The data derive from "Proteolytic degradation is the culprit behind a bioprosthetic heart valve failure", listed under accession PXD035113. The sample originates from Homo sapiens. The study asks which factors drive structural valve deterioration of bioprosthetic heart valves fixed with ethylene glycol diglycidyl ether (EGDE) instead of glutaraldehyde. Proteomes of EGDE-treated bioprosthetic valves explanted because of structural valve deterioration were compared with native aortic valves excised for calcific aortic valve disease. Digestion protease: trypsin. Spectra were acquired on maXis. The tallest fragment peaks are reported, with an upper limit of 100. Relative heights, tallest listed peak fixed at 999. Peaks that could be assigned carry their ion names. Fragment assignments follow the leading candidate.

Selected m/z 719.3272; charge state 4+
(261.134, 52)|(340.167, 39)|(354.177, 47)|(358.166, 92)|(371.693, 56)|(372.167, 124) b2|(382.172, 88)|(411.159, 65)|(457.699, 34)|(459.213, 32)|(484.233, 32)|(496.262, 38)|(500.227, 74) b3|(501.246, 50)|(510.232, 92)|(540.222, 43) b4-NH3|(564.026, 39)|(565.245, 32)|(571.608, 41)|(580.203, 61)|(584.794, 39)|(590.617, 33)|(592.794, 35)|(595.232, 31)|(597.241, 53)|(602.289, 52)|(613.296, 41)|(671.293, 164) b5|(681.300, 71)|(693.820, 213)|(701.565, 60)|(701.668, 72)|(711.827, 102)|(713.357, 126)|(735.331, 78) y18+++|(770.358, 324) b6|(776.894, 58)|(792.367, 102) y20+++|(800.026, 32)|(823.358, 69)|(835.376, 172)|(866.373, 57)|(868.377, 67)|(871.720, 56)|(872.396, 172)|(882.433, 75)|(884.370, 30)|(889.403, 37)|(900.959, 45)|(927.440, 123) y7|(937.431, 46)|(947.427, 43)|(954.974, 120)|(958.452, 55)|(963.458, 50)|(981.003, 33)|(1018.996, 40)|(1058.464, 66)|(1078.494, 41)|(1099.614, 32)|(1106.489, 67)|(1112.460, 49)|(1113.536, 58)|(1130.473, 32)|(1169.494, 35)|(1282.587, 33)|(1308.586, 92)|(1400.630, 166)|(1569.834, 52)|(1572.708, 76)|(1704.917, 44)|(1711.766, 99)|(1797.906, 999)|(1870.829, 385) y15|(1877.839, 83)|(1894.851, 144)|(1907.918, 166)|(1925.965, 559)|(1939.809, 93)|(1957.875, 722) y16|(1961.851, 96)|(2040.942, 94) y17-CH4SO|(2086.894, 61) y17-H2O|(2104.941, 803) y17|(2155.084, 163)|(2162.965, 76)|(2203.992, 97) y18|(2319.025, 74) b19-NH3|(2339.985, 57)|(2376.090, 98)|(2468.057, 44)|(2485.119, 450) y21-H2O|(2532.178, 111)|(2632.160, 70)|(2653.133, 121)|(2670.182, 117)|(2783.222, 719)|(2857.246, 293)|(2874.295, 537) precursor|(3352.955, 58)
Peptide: (cam)-WQQGNVFSC(cam)SVM(ox)HEALHNHYTQK [very low]
Precursor neutral mass: 2873.280 Da